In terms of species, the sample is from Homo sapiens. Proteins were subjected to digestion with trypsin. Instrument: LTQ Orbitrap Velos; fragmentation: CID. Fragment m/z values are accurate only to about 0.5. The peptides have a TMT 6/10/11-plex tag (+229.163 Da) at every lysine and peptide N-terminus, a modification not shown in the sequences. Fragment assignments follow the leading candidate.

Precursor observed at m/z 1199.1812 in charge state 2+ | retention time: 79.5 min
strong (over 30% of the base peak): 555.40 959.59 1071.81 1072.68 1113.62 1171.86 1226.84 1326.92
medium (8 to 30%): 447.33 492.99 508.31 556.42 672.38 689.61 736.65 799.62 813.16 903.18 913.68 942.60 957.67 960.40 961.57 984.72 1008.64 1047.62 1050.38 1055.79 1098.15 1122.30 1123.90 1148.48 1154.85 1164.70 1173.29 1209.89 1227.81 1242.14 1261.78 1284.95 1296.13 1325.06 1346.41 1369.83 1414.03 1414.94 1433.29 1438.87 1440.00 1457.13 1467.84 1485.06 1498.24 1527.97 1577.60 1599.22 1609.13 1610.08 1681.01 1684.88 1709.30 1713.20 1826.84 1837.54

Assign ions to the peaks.
447.33	y2 +AK
689.61	y4 +QN
959.59	y7 +GNV
1072.68	y8 +L
1171.86	y9 +V
1284.95	y10 +I
1414.03	y11 +E
1485.06	y12 +A
1599.22	y13 +N
555.40	b3 +LPD
799.62	b5 +ML
913.68	b6 +N
984.72	b7 +A
1113.62	b8 +E
1226.84	b9 +I
1438.87	b11 +VL
942.60	y7-NH3
1055.79	y8-NH3
1154.85	y9-NH3
556.42	b3 M+1
960.40	y7 M+1
1227.81	b9 M+1
1414.94	y11 M+1
1440.00	b11 M+1

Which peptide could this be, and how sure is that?
LPDMLNAEIVLGNVQNAK (confidence 0.99)

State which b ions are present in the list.
b3, b5, b6, b7, b8, b9 and b11.

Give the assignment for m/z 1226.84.
The ion b9 accounts for m/z 1226.84: the first 9 residues (LPDMLNAEI), charge 1+.

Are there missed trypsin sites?
Zero.

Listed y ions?
y2, y4, y7, y8, y9, y10, y11, y12 and y13.